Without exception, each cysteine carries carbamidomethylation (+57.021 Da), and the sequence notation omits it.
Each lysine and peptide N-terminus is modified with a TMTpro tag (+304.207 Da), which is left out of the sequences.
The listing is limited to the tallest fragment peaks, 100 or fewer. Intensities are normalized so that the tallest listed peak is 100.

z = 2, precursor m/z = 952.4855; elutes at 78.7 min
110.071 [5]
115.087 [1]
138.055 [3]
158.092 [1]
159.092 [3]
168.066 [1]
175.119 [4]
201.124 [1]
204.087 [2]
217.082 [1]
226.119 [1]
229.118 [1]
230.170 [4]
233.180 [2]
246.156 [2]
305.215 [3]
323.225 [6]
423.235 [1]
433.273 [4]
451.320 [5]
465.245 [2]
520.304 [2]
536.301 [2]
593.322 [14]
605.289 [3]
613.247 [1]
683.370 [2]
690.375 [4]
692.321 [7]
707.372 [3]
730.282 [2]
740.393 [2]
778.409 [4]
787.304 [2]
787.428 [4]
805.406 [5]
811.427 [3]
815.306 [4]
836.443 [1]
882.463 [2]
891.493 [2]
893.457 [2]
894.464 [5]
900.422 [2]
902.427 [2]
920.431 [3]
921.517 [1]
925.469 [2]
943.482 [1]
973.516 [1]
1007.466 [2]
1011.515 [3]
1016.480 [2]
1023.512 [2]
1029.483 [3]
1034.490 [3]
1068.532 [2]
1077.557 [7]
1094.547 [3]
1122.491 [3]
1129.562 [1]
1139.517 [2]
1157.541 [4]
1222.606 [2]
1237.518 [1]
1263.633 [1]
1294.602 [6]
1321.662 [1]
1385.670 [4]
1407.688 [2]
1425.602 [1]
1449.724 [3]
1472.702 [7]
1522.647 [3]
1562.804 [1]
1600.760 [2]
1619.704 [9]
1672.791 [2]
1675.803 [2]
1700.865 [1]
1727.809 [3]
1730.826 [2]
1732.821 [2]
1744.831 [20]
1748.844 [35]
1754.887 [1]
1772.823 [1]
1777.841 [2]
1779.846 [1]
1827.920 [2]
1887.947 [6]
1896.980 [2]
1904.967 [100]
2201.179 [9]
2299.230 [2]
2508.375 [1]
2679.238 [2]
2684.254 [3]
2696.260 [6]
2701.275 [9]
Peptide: QSYQAEGWQVFTR [highly likely, 90%]
Precursor mass error: +0.8 ppm | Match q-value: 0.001 | From protein: Mitochondrial basic amino acids transporter (Slc25a29, Q5HZE0) | Position in protein: 237-249 | Species: Rattus norvegicus | Neutral mass: 1902.956 Da | Order not shown by the fragments: W8-V10, F11-T12
Peak assignments: 433.27 (b1); 175.12 (y1); 305.22 (whole tag); 159.09 (immonium W); 811.43 (b4); 1011.52 (b6); 882.46 (b5); 1068.53 (b7); 520.30 (b2); 893.46 (y7); 683.37 (b3); 943.48 (precursor-H2O²⁺); 423.24 (y3); 836.44 (y6); 158.09 (y1-NH3)

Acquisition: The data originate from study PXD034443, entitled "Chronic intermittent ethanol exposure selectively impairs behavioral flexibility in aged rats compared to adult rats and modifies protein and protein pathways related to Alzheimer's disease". Sample organism: Rattus norvegicus. Proteins were digested with trypsin. Mass spectrometer: Q Exactive HF.